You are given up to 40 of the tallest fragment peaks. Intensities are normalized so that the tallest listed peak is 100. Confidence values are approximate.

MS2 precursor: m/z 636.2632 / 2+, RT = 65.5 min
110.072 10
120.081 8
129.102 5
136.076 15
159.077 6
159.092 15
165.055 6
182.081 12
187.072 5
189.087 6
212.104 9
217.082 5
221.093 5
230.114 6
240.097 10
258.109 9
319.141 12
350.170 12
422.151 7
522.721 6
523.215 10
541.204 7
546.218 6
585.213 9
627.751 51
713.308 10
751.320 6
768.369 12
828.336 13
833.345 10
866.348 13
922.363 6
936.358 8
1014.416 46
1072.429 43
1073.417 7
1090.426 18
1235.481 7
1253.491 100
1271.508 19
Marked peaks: 110.072 -> immonium H | 136.076 -> immonium Y | 159.092 -> immonium W | 182.081 -> y1 | 230.114 -> a2 | 240.097 -> b2-18 | 258.109 -> b2 | 319.141 -> y2 | 422.151 -> y3 | 541.204 -> b4-18 | 585.213 -> y4 | 627.751 -> prec-17(2+) | 713.308 -> y5 | 828.336 -> y6 | 833.345 -> b6-17 | 936.358 -> b7-17 | 1014.416 -> y7 | 1072.429 -> b8-18 | 1073.417 -> b8-17 | 1271.508 -> prec
First choice: QEWDKYCHY
Conf.: very high, 99%
Could also be: nothing close
PTMs: none; Source protein: Squalene synthase (FDFT1, P37268); Organism: Homo sapiens; Order not fixed by the main ion series: Q1-E2

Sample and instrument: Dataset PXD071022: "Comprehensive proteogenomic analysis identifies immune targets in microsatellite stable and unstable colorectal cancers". The sample comes from Homo sapiens. Sample preparation did not include digestion with a protease. Mass spectrometer: Orbitrap Ascend.